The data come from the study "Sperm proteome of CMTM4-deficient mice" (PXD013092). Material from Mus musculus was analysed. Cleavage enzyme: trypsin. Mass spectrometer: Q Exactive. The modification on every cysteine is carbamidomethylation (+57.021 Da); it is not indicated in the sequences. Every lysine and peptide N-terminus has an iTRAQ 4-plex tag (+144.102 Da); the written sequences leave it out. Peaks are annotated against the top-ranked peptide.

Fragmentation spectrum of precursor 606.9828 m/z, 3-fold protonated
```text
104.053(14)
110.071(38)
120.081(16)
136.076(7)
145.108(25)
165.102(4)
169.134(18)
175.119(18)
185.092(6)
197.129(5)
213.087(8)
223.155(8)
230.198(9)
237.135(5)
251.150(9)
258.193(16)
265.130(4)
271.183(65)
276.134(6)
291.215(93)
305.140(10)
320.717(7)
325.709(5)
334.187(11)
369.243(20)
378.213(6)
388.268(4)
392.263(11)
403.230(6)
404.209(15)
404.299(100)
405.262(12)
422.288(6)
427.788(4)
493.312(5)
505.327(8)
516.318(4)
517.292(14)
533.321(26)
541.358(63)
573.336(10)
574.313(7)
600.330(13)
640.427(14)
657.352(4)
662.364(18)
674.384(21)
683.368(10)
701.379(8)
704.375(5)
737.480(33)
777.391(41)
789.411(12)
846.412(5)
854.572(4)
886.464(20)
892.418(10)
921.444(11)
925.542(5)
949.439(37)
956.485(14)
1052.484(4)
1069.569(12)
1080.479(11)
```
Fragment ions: 175.119 = y1 +R; 403.230 = y3 +ID; 516.318 = y4 +I; 573.336 = y5 +G; 674.384 = y6 +T; 789.411 = y7 +D; 886.464 = y8 +P; 305.140 = b1 +C; 404.209 = b2 +V; 517.292 = b3 +L; 657.352 = y6-17; 600.330 = b4-18; 701.379 = b5-18; 145.108 = cleaved tag
ID: CVLTTVDPDTGIIDR
Certainty: confident
Calculated monoisotopic mass: 1817.9315 Da; Bonds covered: 10 of 14; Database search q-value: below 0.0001; Protein: Mitochondrial amidoxime reducing component 2 (Mtarc2, Q922Q1); Residues: 274-288; Taxon: Mus musculus; Measured neutral mass: 1817.927 Da